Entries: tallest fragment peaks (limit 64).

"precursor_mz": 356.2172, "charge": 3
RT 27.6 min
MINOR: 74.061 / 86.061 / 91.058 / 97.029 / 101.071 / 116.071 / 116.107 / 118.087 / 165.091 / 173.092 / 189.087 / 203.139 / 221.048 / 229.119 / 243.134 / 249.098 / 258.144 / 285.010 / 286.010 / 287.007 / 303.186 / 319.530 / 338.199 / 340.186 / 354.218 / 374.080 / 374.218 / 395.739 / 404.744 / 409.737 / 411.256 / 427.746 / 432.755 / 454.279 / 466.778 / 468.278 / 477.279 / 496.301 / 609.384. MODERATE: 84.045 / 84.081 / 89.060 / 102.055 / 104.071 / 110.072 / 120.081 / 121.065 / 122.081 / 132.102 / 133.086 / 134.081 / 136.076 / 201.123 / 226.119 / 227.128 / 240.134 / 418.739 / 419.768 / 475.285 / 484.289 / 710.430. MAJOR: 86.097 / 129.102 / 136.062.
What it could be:
  VEKTLRHAL	secure, 99%
Mods: none
Elemental formula: C47H83N15O13
Precursor error: +0.3 ppm
Protein: DNA polymerase epsilon catalytic subunit A (POLE, Q07864)
Location: 574-582
Order not fixed by the main ion series: R6-H7
Explained peaks: 132.102 (y1+); 203.139 (y2+); 496.301 (y4+); 609.384 (y5+); 710.430 (y6+); 419.768 (y7++); 484.289 (y8++); 229.119 (b2+); 432.755 (b7++); 468.278 (b8++); 411.256 (y7-NH3++); 475.285 (y8-H2O++); 340.186 (b3-NH3+); 201.123 (a2+); 74.061 (imm(T)); 84.045 (imm(E-H2O)); 84.081 (imm(K-NH3)); 86.097 (imm(L/I)); 102.055 (imm(E)); 110.072 (imm(H))

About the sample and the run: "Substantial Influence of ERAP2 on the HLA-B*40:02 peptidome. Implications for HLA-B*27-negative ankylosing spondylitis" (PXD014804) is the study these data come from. Taxon: Homo sapiens. The sample: strain: HMy2.C1R transfected with HLA-B*40:02; material: B lymphoblastoid cells; extract: HLA class I-bound peptides (W6/32 immunoaffinity, acid elution). Digestion: none; peptides measured without protease treatment. The spectra come from Q Exactive, and fragmentation was by HCD.